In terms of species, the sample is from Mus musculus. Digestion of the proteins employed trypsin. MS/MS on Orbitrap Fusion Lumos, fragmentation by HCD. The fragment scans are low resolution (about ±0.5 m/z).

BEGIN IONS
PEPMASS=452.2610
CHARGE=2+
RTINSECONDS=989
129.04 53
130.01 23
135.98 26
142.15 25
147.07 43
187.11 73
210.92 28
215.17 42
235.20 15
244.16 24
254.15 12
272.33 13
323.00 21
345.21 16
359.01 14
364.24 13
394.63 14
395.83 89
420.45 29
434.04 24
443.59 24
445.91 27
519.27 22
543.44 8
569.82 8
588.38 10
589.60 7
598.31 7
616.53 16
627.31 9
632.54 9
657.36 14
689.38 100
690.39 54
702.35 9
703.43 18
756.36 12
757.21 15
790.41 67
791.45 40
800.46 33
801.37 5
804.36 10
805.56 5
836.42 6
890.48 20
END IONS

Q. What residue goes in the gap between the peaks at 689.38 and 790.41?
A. The gap equals 101.03 and corresponds to threonine (T), which has a residue mass of 101.05.

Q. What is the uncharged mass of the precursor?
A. That works out to 902.507 Da: (m/z − 1.00728) × 2.

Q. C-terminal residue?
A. Lysine, symbol K.

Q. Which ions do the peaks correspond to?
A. y1 at 147.07, y4 at 519.27, y6 at 689.38, y6 2+ at 345.21, y7 at 790.41, y7 2+ at 395.83, b2 at 215.17, y1-H2O at 129.04, b3-H2O at 254.15, a2 at 187.11, a3 at 244.16, y6 iso1 at 690.39, y7 iso1 at 791.45

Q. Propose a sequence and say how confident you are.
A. LTGLDKEK (confidence 0.98)

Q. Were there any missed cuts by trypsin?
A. Yes, 1; the enzyme did not cut after K6.